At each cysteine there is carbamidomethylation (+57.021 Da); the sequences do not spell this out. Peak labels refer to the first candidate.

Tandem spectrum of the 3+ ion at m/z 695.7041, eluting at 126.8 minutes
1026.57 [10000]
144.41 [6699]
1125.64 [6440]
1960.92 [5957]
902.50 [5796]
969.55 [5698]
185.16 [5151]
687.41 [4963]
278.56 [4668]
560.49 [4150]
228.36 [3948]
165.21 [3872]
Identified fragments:
687.41 y7
969.55 y11
1026.57 y12
1125.64 y13
Likeliest peptide: FADEADVVIVGGGPAGLSAAIR (tentative)
Observed mass: 2084.090 Da

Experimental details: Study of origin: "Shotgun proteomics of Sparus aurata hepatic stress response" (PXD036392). Organism(s): Sparus aurata. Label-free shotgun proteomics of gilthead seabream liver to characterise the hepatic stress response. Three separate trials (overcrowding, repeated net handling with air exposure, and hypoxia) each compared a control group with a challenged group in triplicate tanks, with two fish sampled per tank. Cleaved with trypsin. MS used: Q Exactive.